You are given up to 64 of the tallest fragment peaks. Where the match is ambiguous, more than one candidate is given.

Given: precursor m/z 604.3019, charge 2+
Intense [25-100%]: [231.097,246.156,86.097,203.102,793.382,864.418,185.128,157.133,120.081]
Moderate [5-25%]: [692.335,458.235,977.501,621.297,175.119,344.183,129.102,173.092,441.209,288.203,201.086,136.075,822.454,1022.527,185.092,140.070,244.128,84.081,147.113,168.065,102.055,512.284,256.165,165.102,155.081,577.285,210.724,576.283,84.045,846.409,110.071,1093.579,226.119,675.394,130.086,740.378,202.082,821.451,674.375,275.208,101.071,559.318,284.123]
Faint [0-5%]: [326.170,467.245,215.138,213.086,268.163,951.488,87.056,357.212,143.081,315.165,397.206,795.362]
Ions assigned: y1 +R 175.12 | y2 +A 246.16 | y4 +PD 458.24 | y5 +Y 621.30 | y6 +A 692.34 | y7 +T 793.38 | y8 +A 864.42 | y9 +L 977.50 | b2 +TE 231.10 | b3 +L 344.18 | y4-NH3 441.21 | y8-H2O 846.41 | b2-H2O 213.09 | b3-H2O 326.17 | b4-H2O 397.21 | a2 203.10 | internal-AT-H2O 155.08 | internal-LA-CO 157.13 | internal-AT 173.09 | internal-LA 185.13 | internal-ATA-H2O 226.12 | internal-ATA 244.13 | internal-PDA 284.12 | internal-LATA 357.21 | imm E-H2O 84.05 | imm L/I 86.10 | imm E 102.06 | imm Y 136.08
Likeliest peptide: TELATAYPDAR
Posterior probability: 0.99
PTMs: none
Monoisotopic mass: 1206.5881 Da
Intensity explained: 72%
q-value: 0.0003
Measured neutral mass: 1206.589 Da
Residues whose order the peaks leave open: T1-E2, P8-D9

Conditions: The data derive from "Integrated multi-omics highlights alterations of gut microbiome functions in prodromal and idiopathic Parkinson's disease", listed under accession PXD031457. Recorded for this sample: organism: human gut metagenome; material: feces. Enzyme: trypsin. MS/MS acquired on Q Exactive HF.